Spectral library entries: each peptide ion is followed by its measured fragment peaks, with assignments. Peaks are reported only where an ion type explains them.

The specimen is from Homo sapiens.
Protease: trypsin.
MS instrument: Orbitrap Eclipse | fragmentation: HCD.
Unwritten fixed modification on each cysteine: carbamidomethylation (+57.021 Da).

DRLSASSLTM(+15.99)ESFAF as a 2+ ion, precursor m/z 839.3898
120.080:100.0 [F immonium]
830.434:58.6 [b8]
931.483:46.8 [b9]
1276.587:35.0 [b12-H2O]
717.356:33.3 [b7]
1294.589:31.5 [b12]
530.753:28.0 [b10-H2O²⁺]
1078.527:27.2 [b10]
595.275:20.0 [b11-H2O²⁺]
647.805:19.6 [b12²⁺]
913.467:19.4 [b9-H2O]
166.087:19.1 [y1]
802.439:18.9 [a8]
630.314:18.4 [b6]
543.282:18.1 [b5]
Estimated confidence: 0.99

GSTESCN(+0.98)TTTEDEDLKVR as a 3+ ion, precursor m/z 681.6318
1104.566:100.0 [y9]
874.460:95.1 [y7]
1003.498:91.7 [y8]
1205.606:75.7 [y10]
203.102:67.6 [int TT]
603.304:62.4 [y10²⁺]
228.097:60.9 [b3-H2O]
711.850:54.0 [y12²⁺ 13C]
653.827:53.7 [y11²⁺]
175.119:49.0 [y1]
231.098:45.0 [int TE]
834.874:44.9 [y14²⁺]
711.348:44.6 [y12²⁺]
759.436:43.3 [y6]
515.367:37.9 [y4]
630.395:37.5 [y5]
552.779:37.0 [y9²⁺]
189.087:28.5 [int ST]
274.188:26.9 [y2]
791.348:26.3 [y13²⁺]
185.093:26.1 [int TT-H2O]
Estimated confidence: 0.98

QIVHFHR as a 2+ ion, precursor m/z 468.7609
695.371:100.0 [y5]
596.303:83.0 [y4]
460.250:70.5 [precursor-NH3²⁺]
459.245:59.3 [y3]
214.154:48.3 [a2]
298.655:46.8 [y4²⁺]
175.118:46.4 [y1]
459.755:41.8 [precursor-H2O²⁺]
312.177:25.0 [y2]
224.139:20.8 [b2-H2O]
348.189:13.3 [y5²⁺]
242.149:13.1 [b2]
808.455:8.4 [y6]
323.207:8.1 [b3-H2O]
285.134:7.3 [int HF]
237.134:6.8 [int VH]
295.150:6.3 [y2-NH3]
678.345:6.2 [y5-NH3]
608.319:6.0 [b5-NH3]
442.219:5.9 [y3-NH3]
209.139:4.0 [int VH-CO]
404.731:3.5 [y6²⁺]
257.139:3.5 [int HF-CO]
384.202:3.2 [int VHF]
745.379:3.1 [b6-NH3]
158.092:3.1 [y1-NH3]
607.336:2.9 [b5-H2O]
Estimated confidence: 0.99